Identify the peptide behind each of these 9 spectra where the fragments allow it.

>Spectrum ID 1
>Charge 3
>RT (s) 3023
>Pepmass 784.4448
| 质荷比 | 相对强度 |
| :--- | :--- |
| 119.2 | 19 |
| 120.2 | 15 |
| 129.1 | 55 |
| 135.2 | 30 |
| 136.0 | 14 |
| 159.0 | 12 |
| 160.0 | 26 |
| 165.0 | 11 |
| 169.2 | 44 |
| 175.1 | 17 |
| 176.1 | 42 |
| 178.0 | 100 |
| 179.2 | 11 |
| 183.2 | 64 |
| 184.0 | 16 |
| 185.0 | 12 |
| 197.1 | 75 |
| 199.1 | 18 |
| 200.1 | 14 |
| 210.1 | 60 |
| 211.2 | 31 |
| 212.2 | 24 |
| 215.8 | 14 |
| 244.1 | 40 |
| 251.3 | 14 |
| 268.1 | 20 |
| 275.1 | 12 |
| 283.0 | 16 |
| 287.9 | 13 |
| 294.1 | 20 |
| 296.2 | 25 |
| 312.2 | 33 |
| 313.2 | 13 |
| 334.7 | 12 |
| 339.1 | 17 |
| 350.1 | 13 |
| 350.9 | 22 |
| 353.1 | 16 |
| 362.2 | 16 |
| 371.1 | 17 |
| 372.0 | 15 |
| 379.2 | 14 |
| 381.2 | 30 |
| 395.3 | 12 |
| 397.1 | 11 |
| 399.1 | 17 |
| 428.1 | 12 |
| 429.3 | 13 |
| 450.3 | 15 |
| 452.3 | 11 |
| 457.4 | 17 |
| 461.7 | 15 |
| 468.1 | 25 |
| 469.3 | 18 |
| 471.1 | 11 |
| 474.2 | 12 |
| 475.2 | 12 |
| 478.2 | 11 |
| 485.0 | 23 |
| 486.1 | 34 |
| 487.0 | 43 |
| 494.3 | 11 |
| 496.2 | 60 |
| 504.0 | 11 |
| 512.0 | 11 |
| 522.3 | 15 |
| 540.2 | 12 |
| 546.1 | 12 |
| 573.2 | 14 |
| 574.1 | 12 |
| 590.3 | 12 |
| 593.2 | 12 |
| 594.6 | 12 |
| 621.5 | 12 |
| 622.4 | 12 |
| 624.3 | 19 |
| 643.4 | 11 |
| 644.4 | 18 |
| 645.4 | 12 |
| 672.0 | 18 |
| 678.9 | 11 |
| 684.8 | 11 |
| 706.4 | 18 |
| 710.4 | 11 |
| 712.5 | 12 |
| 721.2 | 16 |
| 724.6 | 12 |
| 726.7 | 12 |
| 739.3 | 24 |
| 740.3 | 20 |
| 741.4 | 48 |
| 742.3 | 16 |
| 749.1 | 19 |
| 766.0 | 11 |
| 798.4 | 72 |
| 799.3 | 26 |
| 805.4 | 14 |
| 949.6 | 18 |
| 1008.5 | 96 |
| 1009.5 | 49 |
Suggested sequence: [Carbamidomethyl]-VSPSPVDPIVPVVPIGPPPAGFR
Confidence: 0.70
Neutral mass: 2350.313 Da
Matched peaks: 129.1: a(1); 175.1: y(1); 244.1: b(2); 379.2: y(3); 428.1: b(4); 450.3: y(4); 624.3: b(6); 644.4: y(6); 739.3: b(7); 741.4: y(7); 742.3: y(7) M+1; 798.4: y(8); 799.3: y(8) M+1; 1008.5: y(10); 1009.5: y(10) M+1

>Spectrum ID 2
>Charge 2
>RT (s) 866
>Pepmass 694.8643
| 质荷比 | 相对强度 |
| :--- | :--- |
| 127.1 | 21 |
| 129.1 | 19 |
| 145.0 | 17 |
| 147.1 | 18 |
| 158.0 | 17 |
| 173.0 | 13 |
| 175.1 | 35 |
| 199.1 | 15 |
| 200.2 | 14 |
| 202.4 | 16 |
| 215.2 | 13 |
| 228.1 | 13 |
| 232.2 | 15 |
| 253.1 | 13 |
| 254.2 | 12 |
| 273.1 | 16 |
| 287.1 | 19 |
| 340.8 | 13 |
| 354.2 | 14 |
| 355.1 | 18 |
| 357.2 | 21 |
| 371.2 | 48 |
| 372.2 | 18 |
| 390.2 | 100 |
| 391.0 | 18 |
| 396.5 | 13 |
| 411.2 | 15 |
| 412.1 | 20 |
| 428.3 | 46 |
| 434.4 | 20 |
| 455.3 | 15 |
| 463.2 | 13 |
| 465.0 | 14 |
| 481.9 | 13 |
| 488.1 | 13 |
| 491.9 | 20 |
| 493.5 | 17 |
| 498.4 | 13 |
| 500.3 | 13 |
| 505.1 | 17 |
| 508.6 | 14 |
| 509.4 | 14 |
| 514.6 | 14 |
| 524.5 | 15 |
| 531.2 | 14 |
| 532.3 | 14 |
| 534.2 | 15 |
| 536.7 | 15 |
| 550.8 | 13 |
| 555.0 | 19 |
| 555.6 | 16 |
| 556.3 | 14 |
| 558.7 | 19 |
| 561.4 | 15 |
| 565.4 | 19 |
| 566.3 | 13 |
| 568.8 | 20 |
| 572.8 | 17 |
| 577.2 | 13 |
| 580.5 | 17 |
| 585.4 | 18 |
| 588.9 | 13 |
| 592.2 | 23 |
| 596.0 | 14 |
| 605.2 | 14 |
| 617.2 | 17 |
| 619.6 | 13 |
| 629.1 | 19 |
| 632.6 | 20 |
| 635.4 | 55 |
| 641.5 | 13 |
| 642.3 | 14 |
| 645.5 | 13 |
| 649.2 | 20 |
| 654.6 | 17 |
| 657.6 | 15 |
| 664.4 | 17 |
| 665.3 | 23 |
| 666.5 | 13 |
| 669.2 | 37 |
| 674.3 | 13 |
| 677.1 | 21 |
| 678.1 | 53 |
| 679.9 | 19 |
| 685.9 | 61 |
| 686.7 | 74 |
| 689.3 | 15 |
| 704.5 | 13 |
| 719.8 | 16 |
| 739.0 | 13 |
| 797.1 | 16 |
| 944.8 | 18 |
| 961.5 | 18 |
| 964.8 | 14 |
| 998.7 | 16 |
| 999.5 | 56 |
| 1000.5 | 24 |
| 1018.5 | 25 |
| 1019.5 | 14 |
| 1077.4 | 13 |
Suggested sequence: not identified
Neutral mass: 1387.714 Da

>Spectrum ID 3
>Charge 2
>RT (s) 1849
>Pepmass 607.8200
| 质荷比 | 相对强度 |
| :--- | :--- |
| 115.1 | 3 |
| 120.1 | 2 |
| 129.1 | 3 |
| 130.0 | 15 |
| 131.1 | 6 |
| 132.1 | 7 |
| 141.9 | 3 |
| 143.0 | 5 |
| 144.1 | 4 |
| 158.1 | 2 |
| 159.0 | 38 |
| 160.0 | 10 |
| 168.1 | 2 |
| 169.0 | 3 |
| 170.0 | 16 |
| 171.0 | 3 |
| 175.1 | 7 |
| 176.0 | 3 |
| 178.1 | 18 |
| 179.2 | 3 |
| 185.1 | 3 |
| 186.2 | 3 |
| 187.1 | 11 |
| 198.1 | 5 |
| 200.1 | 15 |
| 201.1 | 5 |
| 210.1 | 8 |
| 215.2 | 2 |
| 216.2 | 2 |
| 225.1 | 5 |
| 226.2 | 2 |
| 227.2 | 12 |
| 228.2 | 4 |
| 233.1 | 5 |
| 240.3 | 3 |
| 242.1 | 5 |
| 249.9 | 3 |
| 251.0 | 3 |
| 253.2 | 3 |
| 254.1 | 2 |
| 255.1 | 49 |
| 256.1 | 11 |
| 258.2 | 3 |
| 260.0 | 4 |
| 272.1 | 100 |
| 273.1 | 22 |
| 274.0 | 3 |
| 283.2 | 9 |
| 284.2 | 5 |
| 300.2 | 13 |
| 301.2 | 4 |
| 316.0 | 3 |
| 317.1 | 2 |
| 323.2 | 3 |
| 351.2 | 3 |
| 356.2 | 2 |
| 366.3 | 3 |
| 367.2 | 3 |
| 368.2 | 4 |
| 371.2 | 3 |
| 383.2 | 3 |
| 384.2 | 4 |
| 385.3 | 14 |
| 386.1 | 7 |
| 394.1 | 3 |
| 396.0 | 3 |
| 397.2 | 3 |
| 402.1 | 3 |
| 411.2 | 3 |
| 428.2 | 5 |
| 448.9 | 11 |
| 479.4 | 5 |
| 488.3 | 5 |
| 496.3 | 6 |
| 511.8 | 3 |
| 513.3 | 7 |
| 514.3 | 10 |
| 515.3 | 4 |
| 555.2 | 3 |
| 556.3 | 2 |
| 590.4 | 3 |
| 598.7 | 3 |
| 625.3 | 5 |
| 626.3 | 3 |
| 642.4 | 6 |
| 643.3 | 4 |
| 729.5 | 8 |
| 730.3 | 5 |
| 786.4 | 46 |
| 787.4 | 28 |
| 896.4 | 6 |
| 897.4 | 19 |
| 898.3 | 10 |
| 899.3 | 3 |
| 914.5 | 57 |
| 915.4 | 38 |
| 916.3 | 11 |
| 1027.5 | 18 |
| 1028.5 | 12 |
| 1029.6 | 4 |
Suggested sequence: EGLKGSPWPSR picked at isotope +1
Confidence: 0.95
Monoisotopic mass: 1212.6251 Da
Backbone bonds with an ion: 5 of 10
Neutral mass: 1213.625 Da (M+1 peak)
Matched peaks: 158.1: y(1)-NH3; 169.0: b(2)-H2O; 175.1: y(1); 187.1: b(2); 272.1: a(3); 283.2: b(3)-NH3; 300.2: b(3); 411.2: b(4)-NH3; 428.2: b(4); 448.9: y(8)-H2O^2+; 514.3: y(9)^2+; 625.3: y(5)-NH3; 642.4: y(5); 786.4: y(7); 787.4: y(7) M+1; 914.5: y(8); 915.4: y(8) M+1; 1027.5: y(9); 1028.5: y(9) M+1

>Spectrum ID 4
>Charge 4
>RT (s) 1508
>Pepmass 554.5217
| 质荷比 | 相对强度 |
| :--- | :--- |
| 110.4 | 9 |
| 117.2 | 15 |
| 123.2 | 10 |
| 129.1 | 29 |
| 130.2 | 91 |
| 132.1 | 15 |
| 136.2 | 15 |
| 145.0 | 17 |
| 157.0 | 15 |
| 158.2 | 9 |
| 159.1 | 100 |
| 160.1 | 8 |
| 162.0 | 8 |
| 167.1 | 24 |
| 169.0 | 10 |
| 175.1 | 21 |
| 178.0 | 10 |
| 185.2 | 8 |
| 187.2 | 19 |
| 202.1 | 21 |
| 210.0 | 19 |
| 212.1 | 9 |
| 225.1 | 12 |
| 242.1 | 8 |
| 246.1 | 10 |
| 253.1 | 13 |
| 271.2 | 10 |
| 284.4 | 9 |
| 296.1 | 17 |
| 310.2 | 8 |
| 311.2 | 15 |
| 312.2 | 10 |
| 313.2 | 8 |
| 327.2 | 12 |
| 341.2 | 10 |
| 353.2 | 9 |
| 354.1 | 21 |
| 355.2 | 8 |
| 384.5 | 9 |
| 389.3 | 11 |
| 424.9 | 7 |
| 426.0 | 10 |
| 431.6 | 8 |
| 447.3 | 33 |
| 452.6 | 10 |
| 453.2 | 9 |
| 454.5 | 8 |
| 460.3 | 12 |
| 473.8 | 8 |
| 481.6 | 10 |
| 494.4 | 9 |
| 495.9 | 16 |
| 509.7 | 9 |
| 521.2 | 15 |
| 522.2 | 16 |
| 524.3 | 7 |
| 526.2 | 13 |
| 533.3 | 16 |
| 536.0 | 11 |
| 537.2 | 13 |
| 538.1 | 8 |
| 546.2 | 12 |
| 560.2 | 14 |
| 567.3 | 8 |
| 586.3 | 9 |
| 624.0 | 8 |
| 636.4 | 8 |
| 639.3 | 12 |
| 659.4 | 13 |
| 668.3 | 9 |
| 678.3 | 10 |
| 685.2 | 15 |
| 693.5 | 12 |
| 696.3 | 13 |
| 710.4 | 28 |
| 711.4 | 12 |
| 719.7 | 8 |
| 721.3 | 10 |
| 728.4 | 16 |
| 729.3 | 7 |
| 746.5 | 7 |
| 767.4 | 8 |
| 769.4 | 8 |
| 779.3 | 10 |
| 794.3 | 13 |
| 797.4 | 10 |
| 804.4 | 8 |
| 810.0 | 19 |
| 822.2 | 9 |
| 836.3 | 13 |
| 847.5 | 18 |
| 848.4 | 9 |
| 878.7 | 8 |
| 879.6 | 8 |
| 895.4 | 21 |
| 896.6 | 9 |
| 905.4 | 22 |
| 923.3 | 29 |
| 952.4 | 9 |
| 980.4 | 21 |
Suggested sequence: SGVTDHYALDDH[Carbamidomethyl]HALHLTR
Confidence: 0.40
Alternative assignments: SGVTDHYALDDHH[Carbamidomethyl]ALHLTR 0.25
Neutral mass: 2214.058 Da
Matched peaks for the first candidate: 136.2: Y immonium; 145.0: b(2); 175.1: y(1); 327.2: b(4)-H2O; 389.3: y(3); 526.2: y(4); 636.4: y(10)^2+; 639.3: y(5); 710.4: y(6); 711.4: y(6) M+1; 728.4: y(12)^2+; 810.0: y(13)^2+; 847.5: y(7); 848.4: y(7) M+1; 878.7: y(14)^2+

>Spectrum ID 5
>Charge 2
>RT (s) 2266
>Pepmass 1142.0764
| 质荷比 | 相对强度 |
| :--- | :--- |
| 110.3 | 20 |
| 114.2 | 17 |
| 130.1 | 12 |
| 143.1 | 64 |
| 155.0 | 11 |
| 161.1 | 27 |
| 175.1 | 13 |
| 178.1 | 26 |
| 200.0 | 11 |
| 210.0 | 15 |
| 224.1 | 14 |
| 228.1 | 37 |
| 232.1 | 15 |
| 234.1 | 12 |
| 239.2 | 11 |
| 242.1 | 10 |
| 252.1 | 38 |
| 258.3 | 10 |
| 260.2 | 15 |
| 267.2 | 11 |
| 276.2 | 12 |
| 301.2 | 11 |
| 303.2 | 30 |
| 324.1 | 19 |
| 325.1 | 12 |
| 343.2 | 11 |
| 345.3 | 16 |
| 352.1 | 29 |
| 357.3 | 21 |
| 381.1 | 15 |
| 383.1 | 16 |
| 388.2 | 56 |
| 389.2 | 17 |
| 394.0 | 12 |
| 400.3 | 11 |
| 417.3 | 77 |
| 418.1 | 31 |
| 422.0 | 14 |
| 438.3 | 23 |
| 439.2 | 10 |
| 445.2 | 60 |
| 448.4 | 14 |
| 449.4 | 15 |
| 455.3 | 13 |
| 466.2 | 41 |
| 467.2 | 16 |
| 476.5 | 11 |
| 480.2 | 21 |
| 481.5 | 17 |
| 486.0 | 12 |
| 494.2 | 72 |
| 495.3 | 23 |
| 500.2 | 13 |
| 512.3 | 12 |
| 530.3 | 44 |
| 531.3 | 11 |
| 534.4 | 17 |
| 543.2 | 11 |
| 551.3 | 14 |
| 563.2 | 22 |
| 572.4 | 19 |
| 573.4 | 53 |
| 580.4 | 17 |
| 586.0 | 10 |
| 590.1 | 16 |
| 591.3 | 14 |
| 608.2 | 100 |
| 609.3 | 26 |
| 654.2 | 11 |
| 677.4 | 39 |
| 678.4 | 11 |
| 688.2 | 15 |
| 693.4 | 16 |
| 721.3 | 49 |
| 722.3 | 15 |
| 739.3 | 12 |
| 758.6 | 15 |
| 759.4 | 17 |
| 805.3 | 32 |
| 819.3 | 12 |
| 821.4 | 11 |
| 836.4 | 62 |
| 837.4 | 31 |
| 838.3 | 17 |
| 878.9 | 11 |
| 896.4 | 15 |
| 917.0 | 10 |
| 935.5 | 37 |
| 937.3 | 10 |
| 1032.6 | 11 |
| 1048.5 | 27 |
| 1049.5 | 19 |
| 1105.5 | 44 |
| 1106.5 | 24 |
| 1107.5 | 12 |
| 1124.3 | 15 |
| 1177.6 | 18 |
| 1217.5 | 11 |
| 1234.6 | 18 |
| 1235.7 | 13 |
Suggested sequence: GERHKLAQQNPSMQNSEISK picked at isotope +1
Confidence: 0.98
Monoisotopic mass: 2281.1233 Da
Backbone bonds with an ion: 9 of 19
Neutral mass: 2282.138 Da (M+1 peak)
Matched peaks: 234.1: y(2); 343.2: b(3); 480.2: b(4); 563.2: y(5); 608.2: b(5); 609.3: b(5) M+1; 677.4: y(6); 678.4: y(6) M+1; 693.4: a(6); 721.3: b(6); 722.3: b(6) M+1; 805.3: y(7); 1048.5: b(9); 1049.5: b(9) M+1; 1234.6: y(11); 1235.7: y(11) M+1

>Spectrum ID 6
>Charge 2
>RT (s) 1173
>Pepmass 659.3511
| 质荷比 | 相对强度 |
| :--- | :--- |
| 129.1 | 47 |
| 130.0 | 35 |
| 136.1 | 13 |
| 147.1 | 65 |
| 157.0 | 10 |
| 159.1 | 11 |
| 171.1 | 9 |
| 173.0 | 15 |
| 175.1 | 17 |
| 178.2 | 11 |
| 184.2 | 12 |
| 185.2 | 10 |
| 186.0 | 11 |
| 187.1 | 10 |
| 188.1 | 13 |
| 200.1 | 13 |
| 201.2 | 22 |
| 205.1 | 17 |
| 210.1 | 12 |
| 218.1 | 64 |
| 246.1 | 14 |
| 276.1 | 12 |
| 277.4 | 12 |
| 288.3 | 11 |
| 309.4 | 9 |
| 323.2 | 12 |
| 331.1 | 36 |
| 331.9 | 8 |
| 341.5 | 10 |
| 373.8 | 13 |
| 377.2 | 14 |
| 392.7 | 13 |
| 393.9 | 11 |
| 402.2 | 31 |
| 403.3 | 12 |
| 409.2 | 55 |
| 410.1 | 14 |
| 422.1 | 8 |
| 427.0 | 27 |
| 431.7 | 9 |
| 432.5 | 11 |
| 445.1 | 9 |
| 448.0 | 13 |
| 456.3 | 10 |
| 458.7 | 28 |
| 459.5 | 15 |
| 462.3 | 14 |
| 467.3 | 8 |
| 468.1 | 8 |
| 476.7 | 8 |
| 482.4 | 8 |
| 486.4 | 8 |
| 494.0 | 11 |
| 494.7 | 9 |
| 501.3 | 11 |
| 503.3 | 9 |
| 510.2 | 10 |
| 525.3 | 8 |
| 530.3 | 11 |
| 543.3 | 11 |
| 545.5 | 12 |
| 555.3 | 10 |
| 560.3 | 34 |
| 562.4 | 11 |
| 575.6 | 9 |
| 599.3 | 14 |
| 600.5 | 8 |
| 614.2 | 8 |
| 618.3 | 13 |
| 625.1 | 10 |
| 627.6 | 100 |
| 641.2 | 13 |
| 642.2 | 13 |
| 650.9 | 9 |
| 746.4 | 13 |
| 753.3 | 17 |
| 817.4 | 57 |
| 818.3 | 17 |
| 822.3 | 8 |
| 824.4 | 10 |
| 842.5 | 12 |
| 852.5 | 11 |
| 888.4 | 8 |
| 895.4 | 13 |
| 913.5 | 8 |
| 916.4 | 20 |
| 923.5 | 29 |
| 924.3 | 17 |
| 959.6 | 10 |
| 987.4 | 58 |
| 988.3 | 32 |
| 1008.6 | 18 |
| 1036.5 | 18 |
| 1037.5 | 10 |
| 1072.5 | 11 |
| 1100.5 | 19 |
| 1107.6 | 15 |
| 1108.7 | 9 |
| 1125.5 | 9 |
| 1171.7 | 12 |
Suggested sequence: RAM[Oxidation]GE[Carbamidomethyl]QAVALAK
Confidence: 0.65
Neutral mass: 1316.688 Da
Matched peaks: 129.1: a(1); 147.1: y(1); 200.1: a(2) or y(2)-H2O; 210.1: b(2)-H2O; 218.1: y(2); 331.1: y(3); 402.2: y(4); 403.3: y(4) M+1; 409.2: b(7)^2+; 501.3: y(5); 555.3: y(6)-NH3; 618.3: b(5); 817.4: b(7); 818.3: b(7) M+1; 916.4: b(8); 987.4: b(9); 988.3: b(9) M+1; 1072.5: y(10)-H2O or a(10); 1100.5: b(10)

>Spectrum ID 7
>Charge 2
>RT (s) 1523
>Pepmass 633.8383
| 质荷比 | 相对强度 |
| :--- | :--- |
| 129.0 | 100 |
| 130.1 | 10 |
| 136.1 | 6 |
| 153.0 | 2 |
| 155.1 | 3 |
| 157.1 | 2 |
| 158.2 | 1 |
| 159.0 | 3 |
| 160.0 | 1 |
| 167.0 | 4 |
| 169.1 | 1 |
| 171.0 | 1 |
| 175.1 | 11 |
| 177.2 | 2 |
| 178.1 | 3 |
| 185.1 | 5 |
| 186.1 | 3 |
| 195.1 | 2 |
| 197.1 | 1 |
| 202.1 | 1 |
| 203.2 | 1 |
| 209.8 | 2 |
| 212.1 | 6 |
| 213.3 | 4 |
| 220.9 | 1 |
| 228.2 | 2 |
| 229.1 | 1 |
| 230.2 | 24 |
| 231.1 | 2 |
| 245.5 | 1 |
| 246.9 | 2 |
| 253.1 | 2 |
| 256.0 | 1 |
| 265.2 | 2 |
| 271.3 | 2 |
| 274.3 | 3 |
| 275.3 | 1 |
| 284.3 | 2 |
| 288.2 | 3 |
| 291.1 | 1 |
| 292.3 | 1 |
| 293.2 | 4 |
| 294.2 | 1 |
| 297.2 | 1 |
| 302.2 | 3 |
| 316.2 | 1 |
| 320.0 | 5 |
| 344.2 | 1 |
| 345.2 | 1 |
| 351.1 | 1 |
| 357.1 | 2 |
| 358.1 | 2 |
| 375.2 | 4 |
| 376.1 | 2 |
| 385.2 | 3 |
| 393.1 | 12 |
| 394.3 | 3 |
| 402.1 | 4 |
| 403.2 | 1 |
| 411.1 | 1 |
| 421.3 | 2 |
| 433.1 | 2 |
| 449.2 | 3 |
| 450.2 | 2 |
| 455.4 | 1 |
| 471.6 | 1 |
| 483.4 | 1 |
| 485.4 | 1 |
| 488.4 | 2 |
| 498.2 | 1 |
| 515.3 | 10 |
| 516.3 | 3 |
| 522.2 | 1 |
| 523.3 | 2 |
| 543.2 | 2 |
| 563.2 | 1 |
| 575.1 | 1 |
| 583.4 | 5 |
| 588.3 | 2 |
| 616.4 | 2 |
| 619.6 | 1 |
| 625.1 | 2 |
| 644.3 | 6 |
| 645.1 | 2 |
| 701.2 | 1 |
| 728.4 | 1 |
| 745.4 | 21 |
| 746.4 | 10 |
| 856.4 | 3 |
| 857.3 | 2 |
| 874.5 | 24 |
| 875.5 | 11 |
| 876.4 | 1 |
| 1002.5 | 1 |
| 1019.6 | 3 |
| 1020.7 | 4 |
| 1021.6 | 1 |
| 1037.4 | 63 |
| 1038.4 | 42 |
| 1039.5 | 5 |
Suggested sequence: TKYETELNLR
Confidence: 0.90
Monoisotopic mass: 1265.6616 Da
Backbone bonds with an ion: 9 of 9
Neutral mass: 1265.662 Da
Matched peaks: 136.1: Y immonium; 157.1: y(1)-H2O; 175.1: y(1); 212.1: b(2)-H2O; 230.2: b(2); 288.2: y(2); 375.2: b(3)-H2O; 385.2: y(3)-NH3; 393.1: b(3); 394.3: b(3) M+1; 402.1: y(3); 403.2: y(3) M+1; 515.3: y(4); 516.3: y(4) M+1; 583.4: y(9)^2+; 644.3: y(5); 645.1: y(5) M+1; 745.4: y(6); 746.4: y(6) M+1; 856.4: y(7)-H2O; 857.3: y(7)-H2O M+1; 874.5: y(7); 875.5: y(7) M+1; 1019.6: y(8)-H2O; 1037.4: y(8); 1038.4: y(8) M+1

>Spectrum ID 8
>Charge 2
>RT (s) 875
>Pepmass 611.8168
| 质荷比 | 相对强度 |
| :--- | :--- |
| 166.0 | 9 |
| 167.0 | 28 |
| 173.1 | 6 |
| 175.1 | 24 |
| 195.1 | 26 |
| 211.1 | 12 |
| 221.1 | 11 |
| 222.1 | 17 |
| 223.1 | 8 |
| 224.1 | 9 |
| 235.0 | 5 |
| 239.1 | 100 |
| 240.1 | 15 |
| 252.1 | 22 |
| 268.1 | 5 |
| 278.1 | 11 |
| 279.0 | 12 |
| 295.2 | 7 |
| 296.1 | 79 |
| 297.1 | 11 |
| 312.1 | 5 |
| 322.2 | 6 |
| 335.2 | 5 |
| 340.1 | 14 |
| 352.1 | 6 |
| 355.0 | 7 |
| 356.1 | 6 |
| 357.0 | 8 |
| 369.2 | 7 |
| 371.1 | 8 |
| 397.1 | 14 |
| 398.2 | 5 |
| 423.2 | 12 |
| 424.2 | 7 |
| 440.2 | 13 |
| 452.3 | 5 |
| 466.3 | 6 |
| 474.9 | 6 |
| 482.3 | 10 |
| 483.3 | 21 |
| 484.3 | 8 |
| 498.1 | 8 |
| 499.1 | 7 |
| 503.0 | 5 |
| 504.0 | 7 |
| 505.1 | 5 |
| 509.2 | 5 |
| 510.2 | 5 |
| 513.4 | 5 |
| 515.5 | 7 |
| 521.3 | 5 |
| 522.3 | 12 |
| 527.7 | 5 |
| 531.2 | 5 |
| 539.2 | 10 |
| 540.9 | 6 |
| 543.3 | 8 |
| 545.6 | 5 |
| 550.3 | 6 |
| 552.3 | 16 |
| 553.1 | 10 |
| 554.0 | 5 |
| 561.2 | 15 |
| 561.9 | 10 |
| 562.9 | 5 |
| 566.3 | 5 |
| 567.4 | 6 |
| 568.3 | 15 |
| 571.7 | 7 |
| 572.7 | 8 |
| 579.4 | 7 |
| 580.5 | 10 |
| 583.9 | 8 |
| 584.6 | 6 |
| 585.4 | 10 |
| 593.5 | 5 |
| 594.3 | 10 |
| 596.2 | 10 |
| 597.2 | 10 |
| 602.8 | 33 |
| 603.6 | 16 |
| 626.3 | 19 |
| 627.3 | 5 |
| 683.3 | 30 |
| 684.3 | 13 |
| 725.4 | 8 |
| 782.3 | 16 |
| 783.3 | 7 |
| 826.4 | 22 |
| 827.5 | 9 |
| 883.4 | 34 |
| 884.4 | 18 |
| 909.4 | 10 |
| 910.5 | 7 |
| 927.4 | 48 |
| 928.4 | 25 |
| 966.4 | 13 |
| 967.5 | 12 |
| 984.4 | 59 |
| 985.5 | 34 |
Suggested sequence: THTTVSGVAH[Carbamidomethyl]R
Confidence: 0.70
Neutral mass: 1221.619 Da
Matched peaks: 175.1: y(1); 211.1: a(2); 221.1: b(2)-H2O; 239.1: b(2); 312.1: a(3); 322.2: b(3)-H2O; 340.1: b(3); 352.1: y(2)-NH3; 369.2: y(2); 423.2: b(4)-H2O or y(3)-NH3; 440.2: y(3); 539.2: y(4); 561.2: y(10)^2+; 596.2: y(5); 602.8: p-H2O^2+; 683.3: y(6); 782.3: y(7); 826.4: a(9); 883.4: y(8); 884.4: y(8) M+1; 966.4: y(9)-H2O; 984.4: y(9); 985.5: y(9) M+1

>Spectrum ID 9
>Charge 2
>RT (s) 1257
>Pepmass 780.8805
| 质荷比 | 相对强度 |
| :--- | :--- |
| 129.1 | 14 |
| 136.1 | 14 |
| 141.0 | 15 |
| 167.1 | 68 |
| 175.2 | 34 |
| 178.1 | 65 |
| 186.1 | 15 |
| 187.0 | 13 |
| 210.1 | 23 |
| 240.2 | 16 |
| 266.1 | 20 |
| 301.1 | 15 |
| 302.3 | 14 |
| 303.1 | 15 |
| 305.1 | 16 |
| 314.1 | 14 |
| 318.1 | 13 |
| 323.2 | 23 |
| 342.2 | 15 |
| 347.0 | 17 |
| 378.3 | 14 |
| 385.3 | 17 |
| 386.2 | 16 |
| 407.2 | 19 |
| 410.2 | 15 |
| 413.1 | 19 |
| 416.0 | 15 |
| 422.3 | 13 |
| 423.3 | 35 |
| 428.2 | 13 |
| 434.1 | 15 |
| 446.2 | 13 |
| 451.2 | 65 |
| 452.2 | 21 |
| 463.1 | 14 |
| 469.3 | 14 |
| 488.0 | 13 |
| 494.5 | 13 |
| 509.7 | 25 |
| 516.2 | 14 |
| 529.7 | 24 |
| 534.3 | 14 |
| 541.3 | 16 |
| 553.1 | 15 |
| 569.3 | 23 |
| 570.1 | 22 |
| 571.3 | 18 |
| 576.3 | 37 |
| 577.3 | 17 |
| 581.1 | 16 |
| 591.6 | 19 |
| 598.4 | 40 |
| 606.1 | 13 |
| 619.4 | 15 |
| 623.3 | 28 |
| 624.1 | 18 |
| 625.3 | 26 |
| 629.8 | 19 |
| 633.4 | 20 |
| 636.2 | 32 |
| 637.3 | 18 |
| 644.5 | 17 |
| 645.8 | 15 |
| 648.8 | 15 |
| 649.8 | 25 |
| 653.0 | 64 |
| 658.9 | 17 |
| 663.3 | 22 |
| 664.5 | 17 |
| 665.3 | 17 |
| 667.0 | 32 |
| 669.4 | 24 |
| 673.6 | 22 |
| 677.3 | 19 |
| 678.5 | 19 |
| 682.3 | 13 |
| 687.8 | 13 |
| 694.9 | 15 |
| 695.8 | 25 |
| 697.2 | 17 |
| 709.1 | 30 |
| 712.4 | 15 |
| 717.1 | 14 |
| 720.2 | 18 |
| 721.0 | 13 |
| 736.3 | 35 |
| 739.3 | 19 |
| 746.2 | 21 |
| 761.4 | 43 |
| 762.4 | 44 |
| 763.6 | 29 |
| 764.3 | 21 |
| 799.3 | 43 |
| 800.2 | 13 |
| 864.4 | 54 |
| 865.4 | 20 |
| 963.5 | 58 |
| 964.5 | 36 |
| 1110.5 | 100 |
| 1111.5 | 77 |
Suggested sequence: KGAH[Carbamidomethyl]FVQLC[Carbamidomethyl]C[Carbamidomethyl]QR
Confidence: 0.70
Neutral mass: 1559.746 Da
Matched peaks: 175.2: y(1); 186.1: b(2); 240.2: b(3)-NH3; 423.3: a(4); 451.2: b(4); 452.2: b(4) M+1; 463.1: y(3); 598.4: b(5); 623.3: y(4); 653.0: y(9)^2+; 717.1: y(11)^2+; 736.3: y(5); 864.4: y(6); 865.4: y(6) M+1; 963.5: y(7); 964.5: y(7) M+1; 1110.5: y(8); 1111.5: y(8) M+1

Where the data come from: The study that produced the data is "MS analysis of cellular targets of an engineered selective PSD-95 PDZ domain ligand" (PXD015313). Organism of origin: Rattus norvegicus. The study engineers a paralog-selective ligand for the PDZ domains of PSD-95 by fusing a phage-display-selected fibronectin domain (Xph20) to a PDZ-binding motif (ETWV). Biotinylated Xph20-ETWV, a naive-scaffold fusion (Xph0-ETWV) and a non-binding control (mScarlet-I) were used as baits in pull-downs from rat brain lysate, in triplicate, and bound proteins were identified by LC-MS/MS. Digestion of the proteins employed trypsin. The mass spectrometer used was Orbitrap Fusion Lumos, with HCD as the fragmentation method. Expect fragment mass errors of up to 0.5 m/z.